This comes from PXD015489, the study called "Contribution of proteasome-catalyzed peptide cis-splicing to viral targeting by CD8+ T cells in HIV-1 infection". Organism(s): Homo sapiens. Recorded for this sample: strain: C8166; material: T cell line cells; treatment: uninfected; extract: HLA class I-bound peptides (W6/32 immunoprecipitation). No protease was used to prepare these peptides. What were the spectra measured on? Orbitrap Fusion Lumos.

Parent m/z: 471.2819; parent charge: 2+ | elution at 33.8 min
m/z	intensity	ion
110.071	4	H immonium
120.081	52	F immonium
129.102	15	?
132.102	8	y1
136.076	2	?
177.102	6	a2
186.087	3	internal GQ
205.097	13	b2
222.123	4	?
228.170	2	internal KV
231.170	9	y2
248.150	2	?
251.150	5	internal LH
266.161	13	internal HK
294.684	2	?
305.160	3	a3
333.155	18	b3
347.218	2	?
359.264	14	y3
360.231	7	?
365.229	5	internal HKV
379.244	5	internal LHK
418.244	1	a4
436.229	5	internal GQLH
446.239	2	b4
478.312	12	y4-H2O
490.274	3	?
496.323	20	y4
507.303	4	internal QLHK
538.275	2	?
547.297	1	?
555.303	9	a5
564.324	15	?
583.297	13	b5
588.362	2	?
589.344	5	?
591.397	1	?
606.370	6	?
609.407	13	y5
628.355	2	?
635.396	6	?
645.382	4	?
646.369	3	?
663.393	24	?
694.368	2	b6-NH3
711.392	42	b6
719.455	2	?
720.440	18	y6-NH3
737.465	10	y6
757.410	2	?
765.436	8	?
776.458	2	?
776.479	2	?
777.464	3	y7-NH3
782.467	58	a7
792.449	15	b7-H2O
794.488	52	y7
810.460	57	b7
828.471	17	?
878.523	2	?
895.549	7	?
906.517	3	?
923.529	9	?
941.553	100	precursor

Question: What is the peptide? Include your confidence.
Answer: FGQLHKVL - 99%

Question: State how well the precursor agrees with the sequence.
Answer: A theoretical m/z of 471.2820 puts the error at -0.2 ppm.

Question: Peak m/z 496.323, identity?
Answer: The identity of the m/z 496.323 peak is y4: the last 4 residues (HKVL), charge 1+.

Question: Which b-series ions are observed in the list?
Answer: b2, b3, b4, b5, b6 and b7.